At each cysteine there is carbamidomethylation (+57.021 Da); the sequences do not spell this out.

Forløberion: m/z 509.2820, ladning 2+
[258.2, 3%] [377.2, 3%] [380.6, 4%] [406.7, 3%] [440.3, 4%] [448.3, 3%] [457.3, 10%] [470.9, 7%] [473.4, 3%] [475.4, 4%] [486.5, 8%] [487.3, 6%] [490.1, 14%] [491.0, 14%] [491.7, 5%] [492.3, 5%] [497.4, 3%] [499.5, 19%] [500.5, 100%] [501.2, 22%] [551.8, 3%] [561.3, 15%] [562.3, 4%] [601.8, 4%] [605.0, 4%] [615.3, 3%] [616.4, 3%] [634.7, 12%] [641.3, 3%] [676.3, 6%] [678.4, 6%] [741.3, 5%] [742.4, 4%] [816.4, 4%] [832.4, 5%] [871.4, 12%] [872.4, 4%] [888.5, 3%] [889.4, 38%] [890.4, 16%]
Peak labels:
- y3, 377.2
- y4, 448.3
- y5, 561.3
- y6, 676.3
- y8, 832.4
- y9, 889.4
- b5, 457.3
- b7, 641.3
- b8, 742.4
- b9, 871.4
- b5-NH3, 440.3
- precursor-H2O++, 500.5
- precursor-NH3++, 501.2
- y5 iso1, 562.3
- y9 iso1, 890.4
Likeliest peptide: KGGVDLATEK
How sure: 99%
Mods: none; Chemical formula: C43H76N12O16; Precursor error: -0.8 ppm; Cleavages seen: 8 of 9; Precursor neutral mass: 1016.549 Da; Order taken from the database: G3-V4

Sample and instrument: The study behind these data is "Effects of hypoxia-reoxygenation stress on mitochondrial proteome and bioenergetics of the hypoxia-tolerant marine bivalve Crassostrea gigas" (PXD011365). Species of origin: Magallana gigas. Protease used: trypsin. Fragment tolerance: 0.5 m/z.